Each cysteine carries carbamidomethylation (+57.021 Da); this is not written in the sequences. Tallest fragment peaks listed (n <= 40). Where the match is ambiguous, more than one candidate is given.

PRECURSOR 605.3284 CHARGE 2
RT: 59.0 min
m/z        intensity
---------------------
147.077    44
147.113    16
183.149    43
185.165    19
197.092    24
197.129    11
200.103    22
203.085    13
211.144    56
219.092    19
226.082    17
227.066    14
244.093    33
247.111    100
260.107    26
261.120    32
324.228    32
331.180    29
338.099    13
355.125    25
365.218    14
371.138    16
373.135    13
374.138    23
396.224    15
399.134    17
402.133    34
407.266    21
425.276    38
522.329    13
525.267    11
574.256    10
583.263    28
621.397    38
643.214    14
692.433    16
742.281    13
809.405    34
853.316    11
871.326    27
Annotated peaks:
y1 +Q 147.077
y2 +N 261.120
b2 +PI 211.144
b3 +I 324.228
b4 +T 425.276
b5 +P 522.329
b6 +V 621.397
b7 +A 692.433
y2-NH3 244.093
y3-NH3 373.135
b4-H2O 407.266
a2 183.149
internal PVAQ 396.224
internal PVAQE 525.267
Call: PIITPVAQENQ
Reliability: very high
Not ruled out: none
Elemental formula: C53H88N14O18; Precursor error: +1.8 ppm; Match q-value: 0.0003; Cleavage: one end was not made by the enzyme; Residues the ladder does not order: P1-I2, Q8-E9

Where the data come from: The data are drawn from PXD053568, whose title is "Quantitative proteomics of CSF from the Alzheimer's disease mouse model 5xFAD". The sample was taken from Mus musculus. The study tests how amyloid pathology in the 5xFAD Alzheimer's disease mouse model changes the cerebrospinal fluid proteome, using an improved CSF collection method. CSF from 7-month-old 5xFAD mice and wild-type littermates (n = 5 each) was analysed by label-free LC-MS/MS with both data-dependent and data-independent acquisition. Experimental condition: material: cerebrospinal fluid. The digesting enzyme was trypsin. Tandem mass spectra were obtained on Q Exactive HF by means of HCD fragmentation.